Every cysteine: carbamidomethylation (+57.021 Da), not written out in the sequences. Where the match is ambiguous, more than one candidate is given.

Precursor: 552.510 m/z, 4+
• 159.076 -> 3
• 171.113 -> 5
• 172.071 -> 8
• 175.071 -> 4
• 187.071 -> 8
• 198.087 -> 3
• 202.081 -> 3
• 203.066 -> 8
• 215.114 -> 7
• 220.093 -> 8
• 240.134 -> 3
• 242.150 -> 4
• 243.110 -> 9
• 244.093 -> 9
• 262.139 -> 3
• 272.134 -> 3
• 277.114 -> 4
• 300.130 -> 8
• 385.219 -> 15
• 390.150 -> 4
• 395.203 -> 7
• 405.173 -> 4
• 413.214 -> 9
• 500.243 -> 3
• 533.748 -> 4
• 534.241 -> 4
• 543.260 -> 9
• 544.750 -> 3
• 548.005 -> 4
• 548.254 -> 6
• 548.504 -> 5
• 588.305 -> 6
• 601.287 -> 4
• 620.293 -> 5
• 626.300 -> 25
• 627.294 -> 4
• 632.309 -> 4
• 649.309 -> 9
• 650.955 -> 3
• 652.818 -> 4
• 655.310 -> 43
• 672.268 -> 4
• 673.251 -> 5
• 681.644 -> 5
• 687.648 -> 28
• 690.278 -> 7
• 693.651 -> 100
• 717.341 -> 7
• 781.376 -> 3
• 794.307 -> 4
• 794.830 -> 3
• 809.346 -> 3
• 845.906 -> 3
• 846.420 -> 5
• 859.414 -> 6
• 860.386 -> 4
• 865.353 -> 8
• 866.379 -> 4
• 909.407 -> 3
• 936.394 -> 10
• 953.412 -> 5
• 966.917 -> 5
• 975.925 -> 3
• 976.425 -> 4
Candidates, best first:
1. GADSGEEKEEGINREDKTDK 90%
Elemental formula: C87H143N27O40
Intensity explained: 53%
Backbone bonds with an ion: 9 of 19
Protein match: Protein PBDC1 (PBDC1, Q9BVG4)
Protein positions: 194-213
Neutral mass: 2206.011 Da
Order taken from the database: G1-A2, G5-E6, E7-K8, G11-T18
Assigned peaks: {"693.651": "y18(3+)", "655.310": "y17(3+)", "687.648": "b19(3+)", "626.300": "y16(3+)", "244.093": "b3", "187.071": "AD internal", "203.066": "DS internal", "717.341": "y12(2+)", "588.305": "y10(2+)", "548.254": "prec-17(4+)", "548.504": "prec-17(4+) 13C", "171.113": "GI internal", "652.818": "y11(2+)", "548.005": "prec-18(4+)", "175.071": "DS-28 internal", "262.139": "y2", "159.076": "AD-28 internal", "845.906": "y14(2+)"}

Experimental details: Material from Homo sapiens was analysed. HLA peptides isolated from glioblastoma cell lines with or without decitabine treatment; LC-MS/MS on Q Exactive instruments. Sample details: material: glioblastoma cell line cells. Frag. method: HCD.